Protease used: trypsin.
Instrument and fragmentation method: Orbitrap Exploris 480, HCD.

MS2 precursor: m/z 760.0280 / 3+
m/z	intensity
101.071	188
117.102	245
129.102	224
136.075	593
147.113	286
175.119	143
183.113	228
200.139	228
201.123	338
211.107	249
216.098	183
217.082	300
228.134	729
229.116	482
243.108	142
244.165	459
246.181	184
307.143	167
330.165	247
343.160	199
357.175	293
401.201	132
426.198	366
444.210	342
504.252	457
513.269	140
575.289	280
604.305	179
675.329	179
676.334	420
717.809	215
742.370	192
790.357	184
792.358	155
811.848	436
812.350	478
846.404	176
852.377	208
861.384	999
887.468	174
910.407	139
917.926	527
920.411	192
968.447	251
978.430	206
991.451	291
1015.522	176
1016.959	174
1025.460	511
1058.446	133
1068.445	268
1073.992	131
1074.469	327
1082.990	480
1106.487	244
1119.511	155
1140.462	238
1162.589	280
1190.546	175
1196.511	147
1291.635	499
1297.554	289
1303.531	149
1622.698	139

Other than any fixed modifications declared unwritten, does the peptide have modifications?
No, there is none to report.

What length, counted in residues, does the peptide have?
It has 20 residues.

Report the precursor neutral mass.
2277.062 Da, the result of (m/z minus 1.00728) times 3.

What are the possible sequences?
- IDNTIVSTHTQYDDEGNEVK (very likely, 90%)

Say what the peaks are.
101.071 -> immonium Q; 129.102 -> y1-H2O; 136.075 -> immonium Y; 147.113 -> y1; 201.123 -> a2; 211.107 -> b2-H2O; 216.098 -> int. NT; 229.116 -> b2; 246.181 -> y2; 343.160 -> b3; 426.198 -> b4-H2O; 444.210 -> b4; 675.329 -> y6; 717.809 -> y12^2; 790.357 -> y7; 811.848 -> y14^2; 812.350 -> y14^2 iso1; 852.377 -> y15-H2O^2; 861.384 -> y15^2; 917.926 -> y16^2; 968.447 -> y17^2; 1025.460 -> y18^2; 1068.445 -> y9; 1074.469 -> y19-NH3^2; 1082.990 -> y19^2; 1196.511 -> y10; 1297.554 -> y11; 1622.698 -> y14

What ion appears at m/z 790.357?
m/z 790.357 = y7; the last 7 residues (DEGNEVK), charge 1+.

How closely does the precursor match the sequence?
The deviation from the calculated m/z of 760.0205 is +9.9 ppm.

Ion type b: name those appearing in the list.
b2, b3 and b4.

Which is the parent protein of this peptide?
ATP-binding protein (DWX27_07180, A0A3E4IJP4, Bacteroides intestinalis), residues 246 to 265.